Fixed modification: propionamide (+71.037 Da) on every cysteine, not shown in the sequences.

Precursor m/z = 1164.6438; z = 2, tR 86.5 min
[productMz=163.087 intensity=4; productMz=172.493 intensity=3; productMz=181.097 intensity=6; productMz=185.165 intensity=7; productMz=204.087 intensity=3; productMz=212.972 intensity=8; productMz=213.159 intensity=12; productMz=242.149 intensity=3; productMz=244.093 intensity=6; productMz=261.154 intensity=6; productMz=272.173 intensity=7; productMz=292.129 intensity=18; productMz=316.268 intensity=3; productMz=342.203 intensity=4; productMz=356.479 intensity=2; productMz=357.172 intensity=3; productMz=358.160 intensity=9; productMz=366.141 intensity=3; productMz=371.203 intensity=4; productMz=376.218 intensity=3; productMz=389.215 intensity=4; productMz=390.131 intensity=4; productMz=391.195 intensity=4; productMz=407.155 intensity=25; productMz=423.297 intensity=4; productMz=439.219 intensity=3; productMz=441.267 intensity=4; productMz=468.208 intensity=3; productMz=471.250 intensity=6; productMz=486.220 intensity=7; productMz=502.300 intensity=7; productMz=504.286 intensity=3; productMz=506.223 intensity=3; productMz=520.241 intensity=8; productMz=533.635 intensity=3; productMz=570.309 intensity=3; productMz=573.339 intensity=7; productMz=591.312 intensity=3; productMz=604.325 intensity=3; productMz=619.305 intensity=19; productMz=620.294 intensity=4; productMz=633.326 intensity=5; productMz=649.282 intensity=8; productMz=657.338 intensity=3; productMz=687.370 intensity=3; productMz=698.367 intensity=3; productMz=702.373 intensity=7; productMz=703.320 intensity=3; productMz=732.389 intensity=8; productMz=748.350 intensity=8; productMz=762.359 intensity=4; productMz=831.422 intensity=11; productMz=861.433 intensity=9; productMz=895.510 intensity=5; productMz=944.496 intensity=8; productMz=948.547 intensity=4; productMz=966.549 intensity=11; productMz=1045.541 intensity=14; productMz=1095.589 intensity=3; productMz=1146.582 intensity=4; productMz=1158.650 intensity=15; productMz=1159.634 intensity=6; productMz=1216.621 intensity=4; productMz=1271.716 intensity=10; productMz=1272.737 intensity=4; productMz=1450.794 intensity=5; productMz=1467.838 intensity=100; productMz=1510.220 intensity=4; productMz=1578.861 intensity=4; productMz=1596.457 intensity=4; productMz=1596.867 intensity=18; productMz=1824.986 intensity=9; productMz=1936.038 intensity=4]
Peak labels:
261.154 y2
389.215 y3
502.300 y4
573.339 y5
702.373 y6
831.422 y7
944.496 y8
1045.541 y9
1158.650 y10
1271.716 y11
1467.838 y13
1596.867 y14
1824.986 y16
213.159 b2
376.218 b3
504.286 b4
619.305 b5
732.389 b6
861.433 b7
371.203 y3-H2O
1450.794 y13-NH3
1578.861 y14-H2O
1936.038 y17-NH3
185.165 a2
591.312 a5
242.149 int IQ
244.093 int QD
292.129 int YQ
358.160 int DLE
391.195 int VYQ
407.155 int YQD
423.297 int PVIL
486.220 int QDLE
506.223 int VYQD
520.241 int YQDL
Candidate: IVYQDLEPVILTIEEAIQNK (confidence 0.99)
Modifications: none
Formula: C106H174N24O34
Theoretical neutral mass: 2327.2624 Da
Precursor mass error: +4.6 ppm
Cleavages seen: 16 of 19
From protein: Aldehyde oxidase 1 (AOX1, P48034)
Position in protein: 696-715
Taxon: Bos taurus
Neutral mass: 2327.273 Da
Residues whose order the peaks leave open: I1-V2, P8-V9, N19-K20

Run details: Organism of origin: Bos taurus. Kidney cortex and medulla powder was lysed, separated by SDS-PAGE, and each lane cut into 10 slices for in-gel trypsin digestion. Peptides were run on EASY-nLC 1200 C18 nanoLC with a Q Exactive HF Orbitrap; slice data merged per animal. Conditions of this sample: strain: German Holstein; material: kidney cortex and medulla; medium: total mixed ration, 15% crude protein. Digestion enzyme: trypsin. Instrument of acquisition: Q Exactive HF.